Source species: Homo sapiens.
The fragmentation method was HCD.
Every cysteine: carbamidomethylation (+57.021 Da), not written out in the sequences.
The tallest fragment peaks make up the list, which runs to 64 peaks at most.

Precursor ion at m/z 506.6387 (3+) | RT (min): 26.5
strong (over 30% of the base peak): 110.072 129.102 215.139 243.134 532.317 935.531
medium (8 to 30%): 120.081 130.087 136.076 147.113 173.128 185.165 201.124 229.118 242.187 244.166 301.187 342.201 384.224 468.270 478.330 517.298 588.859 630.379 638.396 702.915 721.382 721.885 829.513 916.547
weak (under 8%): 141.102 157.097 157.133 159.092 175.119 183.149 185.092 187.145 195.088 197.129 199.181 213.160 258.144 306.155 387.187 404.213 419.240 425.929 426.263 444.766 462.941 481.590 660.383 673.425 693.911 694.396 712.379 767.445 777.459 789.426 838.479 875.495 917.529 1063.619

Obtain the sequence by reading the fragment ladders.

The precursor's neutral mass is 1516.894 Da, given m/z 506.6387 and charge 3+.

y-ion series, C-terminus onward, starting at 19.018 (water plus a proton):
y1 147.113: +128.095 = K
y3 404.213: +257.100 = possibly A + W, or C(+57.02) + P, or E + Q
y4 517.298: +113.085 = L/I
y5 630.379: +113.081 = L/I
y6 767.445: +137.066 = H
y7 838.479: +71.034 = A
y8 935.531: +97.052 = P
y9 1063.619: +128.088 = K
The gap from the last y ion to the whole peptide (MH+) is 454.28, which corresponds to unidentified residues

b series, read from the N-terminus, beginning at a proton (1.007):
b2 243.134: +242.127 = possibly E + L/I, or K + N
b3 342.201: +99.067 = V

b 342.201 plus y 1063.619 differs from the neutral mass plus two protons by 113.09 = L/I

So far the sequence reads [242.127]VLKPAHLL[257.100]K, with masses in place of the unread parts. Mass does not tell L from I, so L stands for either.

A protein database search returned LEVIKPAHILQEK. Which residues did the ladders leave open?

- LE: calculated 242.127, observed 242.127
- QE: calculated 257.101, observed 257.100
Calculated mass 1516.898 Da; observed 1516.894 Da.

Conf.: 99%
Fragment ions: 147.113 (y1 +K); 404.213 (y3 +QE); 517.298 (y4 +L); 630.379 (y5 +I); 767.445 (y6 +H); 384.224 (y6²⁺); 838.479 (y7 +A); 935.531 (y8 +P); 468.270 (y8²⁺); 1063.619 (y9 +K); 532.317 (y9²⁺); 588.859 (y10²⁺ +I); 638.396 (y11²⁺ +V); 425.929 (y11³⁺); 702.915 (y12²⁺ +E); 243.134 (b2 +LE); 342.201 (b3 +V); 444.766 (b8²⁺); 129.102 (y1-H2O); 130.087 (y1-NH3); 258.144 (y2-H2O); 387.187 (y3-NH3); 917.529 (y8-H2O); 693.911 (y12-H2O²⁺); 694.396 (y12-NH3²⁺); 215.139 (a2); 185.165 (internal-VI-CO); 201.124 (internal-EV-CO); 213.160 (internal-VI); 229.118 (internal-EV); 242.187 (internal-IK); 306.155 (internal-PAH); 419.240 (internal-PAHI); 660.383 (internal-PAHILQ); 110.072 (imm(H)); 426.263 (y11³⁺+i)